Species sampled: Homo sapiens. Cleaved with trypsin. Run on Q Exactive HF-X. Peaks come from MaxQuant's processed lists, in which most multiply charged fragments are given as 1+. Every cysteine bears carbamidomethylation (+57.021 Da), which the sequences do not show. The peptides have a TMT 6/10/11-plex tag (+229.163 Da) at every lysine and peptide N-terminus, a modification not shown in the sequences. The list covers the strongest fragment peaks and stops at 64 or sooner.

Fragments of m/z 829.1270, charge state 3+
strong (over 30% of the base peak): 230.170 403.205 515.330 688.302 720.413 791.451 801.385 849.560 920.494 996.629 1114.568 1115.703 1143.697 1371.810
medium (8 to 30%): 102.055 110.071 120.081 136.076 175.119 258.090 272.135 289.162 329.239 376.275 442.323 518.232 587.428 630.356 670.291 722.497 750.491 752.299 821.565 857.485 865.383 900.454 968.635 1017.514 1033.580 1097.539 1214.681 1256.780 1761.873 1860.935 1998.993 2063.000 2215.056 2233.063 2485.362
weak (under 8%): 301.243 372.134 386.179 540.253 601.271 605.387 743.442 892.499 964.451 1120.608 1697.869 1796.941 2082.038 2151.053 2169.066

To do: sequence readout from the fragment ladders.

The precursor is at m/z 829.1270, its charge is 3+, and its neutral mass is 2484.359 Da.

y ladder as read from the C-terminus, with water plus a proton (19.018) as the base:
y1 175.119: +156.101 = R
y2 289.162: +114.043 = N
y4 515.330: +226.168 = a mass that would fit L/I + L/I
y5 630.356: +115.026 = D
y6 743.442: +113.086 = L/I
y7 857.485: +114.043 = N
y8 1017.514: +160.029 = C(+57.02)
y9 1114.568: +97.054 = P
How far from the last y ion to MH+? 1370.80 = a gap (residues unknown)

b ladder, starting at 1.007 for a proton, read from the N-terminus:
b1 587.428: +586.421 = K(+229.16) with the terminal +229.16
b2 750.491: +163.063 = Y
b3 849.560: +99.069 = V
b4 996.629: +147.069 = F
b5 1143.697: +147.068 = F
b6 1256.780: +113.083 = L/I
b7 1371.810: +115.030 = D

From these steps alone: KYVFFLDPCNLD(226.168 Da)NR. L = Leu or Ile.

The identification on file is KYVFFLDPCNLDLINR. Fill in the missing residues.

LI weighs 226.168, for the gap of 226.168.
Its calculated mass is 2484.360 Da, and the precursor gives 2484.359.

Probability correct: 99%
Fragment assignments:
120.08 imm. F
136.08 imm. Y
175.12 y1+
230.17 intact tag
258.09 int. PC
272.14 y2-NH3+
289.16 y2+
372.13 int. PCN
515.33 y4+
587.43 b1+
630.36 y5+
722.50 a2+
743.44 y6+
750.49 b2+
821.57 a3+
849.56 b3+
857.49 y7+
968.64 a4+
996.63 b4+
1017.51 y8+
1097.54 y9-NH3+
1114.57 y9+
1115.70 a5+
1143.70 b5+
1256.78 b6+
1371.81 b7+
2485.36 prec+